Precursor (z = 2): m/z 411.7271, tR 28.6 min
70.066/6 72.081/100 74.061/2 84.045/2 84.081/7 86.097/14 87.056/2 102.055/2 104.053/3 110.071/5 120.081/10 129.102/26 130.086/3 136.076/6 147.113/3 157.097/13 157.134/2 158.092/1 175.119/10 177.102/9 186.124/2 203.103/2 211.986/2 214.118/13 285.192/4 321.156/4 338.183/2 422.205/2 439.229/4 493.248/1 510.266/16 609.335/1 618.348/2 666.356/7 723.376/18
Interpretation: VGGVATYR
Estimated confidence: secure
Modified residues: none | Calculated mass: 821.4396 Da | Precursor mass error: +0.1 ppm | Explained intensity: 74% | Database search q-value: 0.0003
Peak assignments:
72.081  immonium V
74.061  immonium T
129.102  a2
136.076  immonium Y
157.097  b2
158.092  y1-NH3
175.119  y1
186.124  a3
214.118  b3
321.156  y2-NH3
338.183  y2
422.205  y3-NH3
439.229  y3
510.266  y4
609.335  y5
666.356  y6
723.376  y7

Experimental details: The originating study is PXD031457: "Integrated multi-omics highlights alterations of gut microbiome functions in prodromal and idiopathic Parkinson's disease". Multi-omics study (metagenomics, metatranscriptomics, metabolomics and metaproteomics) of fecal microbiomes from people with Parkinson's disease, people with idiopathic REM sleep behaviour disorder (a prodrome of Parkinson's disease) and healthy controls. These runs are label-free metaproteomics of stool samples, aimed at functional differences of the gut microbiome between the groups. Conditions of this sample: organism: human gut metagenome; material: feces. Cleaved with trypsin. For these measurements the instrument was Q Exactive HF.